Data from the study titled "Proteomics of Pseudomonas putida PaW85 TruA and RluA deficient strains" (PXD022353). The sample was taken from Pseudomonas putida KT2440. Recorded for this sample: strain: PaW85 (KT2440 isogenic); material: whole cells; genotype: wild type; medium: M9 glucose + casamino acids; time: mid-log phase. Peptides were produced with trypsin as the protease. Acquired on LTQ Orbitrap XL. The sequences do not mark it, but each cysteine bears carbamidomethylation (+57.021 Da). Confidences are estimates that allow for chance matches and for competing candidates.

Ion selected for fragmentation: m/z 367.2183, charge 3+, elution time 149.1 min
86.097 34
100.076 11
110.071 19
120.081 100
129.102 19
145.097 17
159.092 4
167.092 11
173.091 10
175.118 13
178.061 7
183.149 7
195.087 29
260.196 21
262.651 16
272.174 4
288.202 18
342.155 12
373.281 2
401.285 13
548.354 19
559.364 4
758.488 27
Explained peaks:
y1: 175.118
y2: 288.202
y3: 401.285
y4: 548.354
y6: 758.488
b3: 342.155
int. GH-CO: 167.092
int. GH: 195.087
L/I immonium: 86.097
H immonium: 110.071
F immonium: 120.081
Sequence: FGHPLFILR (probable) / FGHPLFLIR (unlikely)
These differ only by I and L, which have the same mass.
Modified residues: none
Calculated monoisotopic mass: 1098.6338 Da
Mass error: -0.7 ppm
Matched intensity: 71%
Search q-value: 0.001
Taxon: Pseudomonas putida